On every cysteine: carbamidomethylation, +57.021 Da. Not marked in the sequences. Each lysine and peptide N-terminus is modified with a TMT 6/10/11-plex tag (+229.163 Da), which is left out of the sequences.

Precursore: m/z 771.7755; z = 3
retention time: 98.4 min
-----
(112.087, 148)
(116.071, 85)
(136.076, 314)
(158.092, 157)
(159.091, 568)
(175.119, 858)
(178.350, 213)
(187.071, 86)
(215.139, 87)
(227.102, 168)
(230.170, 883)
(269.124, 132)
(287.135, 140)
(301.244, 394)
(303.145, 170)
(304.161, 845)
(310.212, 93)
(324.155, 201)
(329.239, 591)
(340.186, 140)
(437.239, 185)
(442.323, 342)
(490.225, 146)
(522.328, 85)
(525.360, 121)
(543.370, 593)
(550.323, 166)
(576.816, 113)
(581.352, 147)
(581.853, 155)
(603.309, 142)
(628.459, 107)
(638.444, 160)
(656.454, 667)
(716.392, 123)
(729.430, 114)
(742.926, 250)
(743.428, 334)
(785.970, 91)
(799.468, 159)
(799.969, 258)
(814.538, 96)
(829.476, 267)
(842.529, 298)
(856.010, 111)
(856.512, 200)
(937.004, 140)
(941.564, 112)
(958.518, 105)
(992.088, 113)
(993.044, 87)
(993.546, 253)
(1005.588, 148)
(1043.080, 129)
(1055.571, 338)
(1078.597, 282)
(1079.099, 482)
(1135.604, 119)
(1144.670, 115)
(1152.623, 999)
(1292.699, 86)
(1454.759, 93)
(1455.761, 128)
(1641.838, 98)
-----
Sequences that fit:
1. VITLWYRPPELLLGEER: 0.99
Modified residues: only the fixed ones | Error: -2.1 ppm | Matched intensity: 83% | Bond coverage: 15 of 16 | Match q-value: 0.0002 | Precursor neutral mass: 2312.305 Da | Order taken from the database: G14-E15
Identified fragments:
y10 1152.623
whole tag 230.170
y1 175.119
y2 304.161
b4 656.454
b3 543.370
b1 329.239
Imm-W 159.091
a1 301.244
b2 442.323
y9 1055.571
b10^2+ isotope 743.428
Imm-Y 136.076
b5 842.529
y7 829.476
b11^2+ isotope 799.969
b10^2+ 742.926
int PPE 324.155
b12^2+ isotope 856.512
int PPEL 437.239
int PE 227.102
int PPELL 550.323
b4-H2O 638.444
b11^2+ 799.468
y1-NH3 158.092
b7^2+ isotope 581.853
Imm-R-NH3 112.087
b6 1005.588
b7^2+ 581.352
y4 490.225
y5 603.309
int PEL 340.186
y2-NH3 287.135
y12-NH3 isotope 1455.761
y6 716.392
b3-H2O 525.360
y10-NH3 1135.604
b7-NH3 1144.670
y10^2+ 576.816
b12^2+ 856.010
a4 628.459
y8 958.518
a5 814.538
y12-NH3 1454.759
int IT 215.139
y16^2+ 993.044
int GE 187.071

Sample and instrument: The study covers Homo sapiens and Mus musculus. The study profiles proteome, phosphoproteome and enriched kinome of estrogen receptor-positive breast cancer patient-derived xenograft tumors, including ESR1 fusion-driven models, to find kinase reprogramming that could be targeted. Tumors were compared in multiplexed TMT experiments with deep fractionation and by targeted kinobead assays. Experimental condition: material: patient-derived xenograft tumor; clinical group: ER-positive breast cancer; fraction: 04. The peptides result from digestion with trypsin. Acquired on LTQ Orbitrap with HCD.